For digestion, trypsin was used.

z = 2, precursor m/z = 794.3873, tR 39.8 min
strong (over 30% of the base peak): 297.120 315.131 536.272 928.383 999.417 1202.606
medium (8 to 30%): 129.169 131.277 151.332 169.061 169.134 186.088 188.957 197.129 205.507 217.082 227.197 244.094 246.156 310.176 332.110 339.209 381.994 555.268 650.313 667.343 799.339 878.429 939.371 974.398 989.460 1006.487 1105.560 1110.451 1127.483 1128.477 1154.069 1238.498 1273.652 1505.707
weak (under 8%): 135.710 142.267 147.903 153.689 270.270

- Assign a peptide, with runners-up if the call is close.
  EGQAPVQEVNPEYK, probability 0.99

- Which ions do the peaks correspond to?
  {"1202.61": "y10+", "297.12": "b3-H2O+", "536.27": "y4+", "315.13": "b3+", "1006.49": "y8+", "878.43": "y7+", "989.46": "y8-NH3+", "169.13": "PV-CO internal", "667.34": "PVQEVN internal", "650.31": "y5+", "1105.56": "y9+", "197.13": "PV internal", "1273.65": "y11+", "310.18": "y2+", "186.09": "GQ internal", "169.06": "b2-H2O+"}

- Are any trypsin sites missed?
  No missed cleavages.

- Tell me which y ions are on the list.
  y2, y4, y5, y7, y8, y9, y10 and y11.

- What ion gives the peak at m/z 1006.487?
  The ion at m/z 1006.487 is y8+, corresponding to the last 8 residues (QEVNPEYK), charge 1+.